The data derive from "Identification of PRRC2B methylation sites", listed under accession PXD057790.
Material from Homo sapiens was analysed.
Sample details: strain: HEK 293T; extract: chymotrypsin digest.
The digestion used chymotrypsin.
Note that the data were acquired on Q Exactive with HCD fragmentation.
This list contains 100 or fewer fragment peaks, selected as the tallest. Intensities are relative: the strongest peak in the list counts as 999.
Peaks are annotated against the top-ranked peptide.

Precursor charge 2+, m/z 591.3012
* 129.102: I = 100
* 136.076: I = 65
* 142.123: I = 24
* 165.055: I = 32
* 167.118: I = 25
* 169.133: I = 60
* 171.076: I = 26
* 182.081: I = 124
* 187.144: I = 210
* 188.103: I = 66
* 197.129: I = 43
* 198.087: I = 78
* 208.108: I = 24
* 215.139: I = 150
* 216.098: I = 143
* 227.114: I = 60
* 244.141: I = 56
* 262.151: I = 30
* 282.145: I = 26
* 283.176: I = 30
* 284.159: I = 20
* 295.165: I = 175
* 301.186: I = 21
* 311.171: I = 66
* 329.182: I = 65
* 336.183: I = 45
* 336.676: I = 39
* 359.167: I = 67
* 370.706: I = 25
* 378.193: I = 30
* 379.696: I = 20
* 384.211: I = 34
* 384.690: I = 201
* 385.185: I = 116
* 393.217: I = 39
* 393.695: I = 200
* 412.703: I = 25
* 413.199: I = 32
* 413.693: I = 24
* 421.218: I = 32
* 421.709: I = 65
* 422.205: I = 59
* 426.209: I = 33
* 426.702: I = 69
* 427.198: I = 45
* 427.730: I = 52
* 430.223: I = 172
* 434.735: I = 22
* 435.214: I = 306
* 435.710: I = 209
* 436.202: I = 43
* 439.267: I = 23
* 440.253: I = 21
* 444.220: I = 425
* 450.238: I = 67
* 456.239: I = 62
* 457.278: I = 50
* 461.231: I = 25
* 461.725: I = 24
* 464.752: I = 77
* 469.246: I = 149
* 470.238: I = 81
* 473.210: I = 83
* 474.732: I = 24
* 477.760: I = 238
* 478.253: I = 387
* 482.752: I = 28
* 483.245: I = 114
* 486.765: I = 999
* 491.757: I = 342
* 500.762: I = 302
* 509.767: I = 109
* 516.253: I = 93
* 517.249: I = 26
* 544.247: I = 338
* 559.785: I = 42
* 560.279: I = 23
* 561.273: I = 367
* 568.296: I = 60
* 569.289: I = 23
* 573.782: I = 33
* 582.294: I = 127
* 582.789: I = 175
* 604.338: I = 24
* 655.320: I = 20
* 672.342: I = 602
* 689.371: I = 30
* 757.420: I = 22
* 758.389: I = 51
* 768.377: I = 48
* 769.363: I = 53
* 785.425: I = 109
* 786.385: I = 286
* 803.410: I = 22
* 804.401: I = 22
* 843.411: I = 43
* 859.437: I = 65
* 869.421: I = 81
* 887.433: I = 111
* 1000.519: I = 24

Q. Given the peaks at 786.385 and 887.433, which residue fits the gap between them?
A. With a residue mass of 101.048, threonine (T) matches the gap of 101.048.

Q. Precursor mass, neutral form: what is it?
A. By the relation M = (m/z − 1.00728) × 2, M is 1180.588 Da.

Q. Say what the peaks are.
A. 136.08 (imm. Y); 182.08 (y1+); 187.14 (internal TL-CO); 188.10 (internal NT-CO); 197.13 (internal TL-H2O); 198.09 (internal NT-H2O); 215.14 (internal TL); 216.10 (internal NT); 227.11 (b2-NH3+); 244.14 (b2+); 295.17 (y2+); 311.17 (internal NTL-H2O); 329.18 (internal NTL); 336.68 (b6++); 359.17 (b3+); 384.69 (b7-H2O++); 385.19 (b7-NH3++); 393.70 (b7++); 435.21 (b8-H2O++); 435.71 (b8-NH3++); 444.22 (b8++); 457.28 (internal KNTL); 473.21 (b4+); 491.76 (b9-H2O++); 500.76 (b9++); 516.25 (a5+); 544.25 (b5+); 582.29 (p-H2O++); 582.79 (p-NH3++); 655.32 (b6-NH3+); 672.34 (b6+); 758.39 (a7+); 768.38 (b7-H2O+); 769.36 (b7-NH3+); 786.39 (b7+); 859.44 (a8+); 869.42 (b8-H2O+); 887.43 (b8+); 1000.52 (b9+)

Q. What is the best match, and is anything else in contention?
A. SRDNAKNTLY
Match probability: 0.99